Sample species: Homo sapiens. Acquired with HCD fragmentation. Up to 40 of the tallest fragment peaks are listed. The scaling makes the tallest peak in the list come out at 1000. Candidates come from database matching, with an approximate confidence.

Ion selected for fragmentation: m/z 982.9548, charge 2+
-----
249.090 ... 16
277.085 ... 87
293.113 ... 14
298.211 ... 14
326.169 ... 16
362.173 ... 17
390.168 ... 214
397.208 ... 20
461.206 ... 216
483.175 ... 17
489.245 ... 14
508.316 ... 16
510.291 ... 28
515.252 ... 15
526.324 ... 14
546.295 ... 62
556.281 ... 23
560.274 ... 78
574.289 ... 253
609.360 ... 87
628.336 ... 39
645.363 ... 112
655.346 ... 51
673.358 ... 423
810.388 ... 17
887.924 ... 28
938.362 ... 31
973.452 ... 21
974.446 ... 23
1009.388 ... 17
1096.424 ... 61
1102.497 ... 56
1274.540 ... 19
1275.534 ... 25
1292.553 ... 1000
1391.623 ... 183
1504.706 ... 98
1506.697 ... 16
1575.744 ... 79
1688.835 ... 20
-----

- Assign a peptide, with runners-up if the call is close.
  * M[+15.9949]ELALVPVSAHGNFYEGD 0.99

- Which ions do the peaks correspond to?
  249.09 (a_2) | 277.09 (b_2) | 293.11 (internal-YE) | 298.21 (internal-LAL) | 326.17 (b_3-CH4SO) | 362.17 (a_3) | 390.17 (b_3) | 397.21 (b_4-CH4SO) | 461.21 (b_4) | 483.18 (y_4) | 510.29 (b_5-CH4SO) | 546.30 (a_5) | 556.28 (b_5-H2O) | 574.29 (b_5) | 609.36 (b_6-CH4SO) | 645.36 (a_6) | 655.35 (b_6-H2O) | 673.36 (b_6) | 887.92 (b_16++) | 938.36 (y_8) | 974.45 (prec-NH3++) | 1096.42 (y_10) | 1274.54 (y_12-H2O) | 1275.53 (y_12-NH3) | 1292.55 (y_12) | 1391.62 (y_13) | 1504.71 (y_14) | 1575.74 (y_15) | 1688.84 (y_16)